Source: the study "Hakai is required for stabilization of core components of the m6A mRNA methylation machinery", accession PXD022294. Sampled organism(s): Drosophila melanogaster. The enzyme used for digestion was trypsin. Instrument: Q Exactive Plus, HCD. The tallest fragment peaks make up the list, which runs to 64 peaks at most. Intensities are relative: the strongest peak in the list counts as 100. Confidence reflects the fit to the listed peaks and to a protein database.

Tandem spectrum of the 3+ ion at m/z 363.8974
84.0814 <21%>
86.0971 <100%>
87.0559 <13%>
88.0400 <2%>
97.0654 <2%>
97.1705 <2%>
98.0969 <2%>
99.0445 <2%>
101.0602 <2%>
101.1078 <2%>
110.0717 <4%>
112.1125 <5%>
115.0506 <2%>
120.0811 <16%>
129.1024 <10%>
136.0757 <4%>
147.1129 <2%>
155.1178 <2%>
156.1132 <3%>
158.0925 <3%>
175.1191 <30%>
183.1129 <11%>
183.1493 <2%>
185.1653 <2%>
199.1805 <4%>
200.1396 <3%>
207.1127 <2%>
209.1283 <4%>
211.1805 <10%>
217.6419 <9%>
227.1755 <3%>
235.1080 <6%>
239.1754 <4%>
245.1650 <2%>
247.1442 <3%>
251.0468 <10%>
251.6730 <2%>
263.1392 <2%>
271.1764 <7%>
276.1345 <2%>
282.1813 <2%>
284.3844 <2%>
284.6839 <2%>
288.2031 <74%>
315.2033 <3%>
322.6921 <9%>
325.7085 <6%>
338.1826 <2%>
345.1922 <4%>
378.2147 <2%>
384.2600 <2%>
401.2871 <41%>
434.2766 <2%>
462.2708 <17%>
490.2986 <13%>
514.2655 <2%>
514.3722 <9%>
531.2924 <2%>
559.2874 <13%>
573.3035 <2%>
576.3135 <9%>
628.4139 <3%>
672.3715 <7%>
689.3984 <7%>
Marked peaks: y1 at 175.12, y2 at 288.20, y3 at 401.29, y4 at 514.37, y5 at 628.41, b2 at 200.14, b4 at 462.27, b5 at 576.31, b6 at 689.40, y1-NH3 at 158.09, y2-NH3 at 271.18, y3-NH3 at 384.26, b2-NH3 at 183.11, b3-H2O at 345.19, b5-NH3 at 559.29, b6-NH3 at 672.37, a1 at 101.11, a4 at 434.28, int(LL-CO) at 199.18, int(AY-CO) at 207.11, int(LL) at 227.18, int(AY) at 235.11, int(YV) at 263.14, immonium K-NH3 at 84.08, immonium L/I at 86.10, immonium N at 87.06, immonium Y at 136.08
Best candidate: KAYVNLLLR
Confidence: confident
Modified residues: none
Share of listed intensity explained: 72%
Bonds covered: 6 of 8
Protein's organism: Drosophila melanogaster
Neutral mass: 1088.670 Da
Residues whose order the peaks leave open: K1-A2, Y3-V4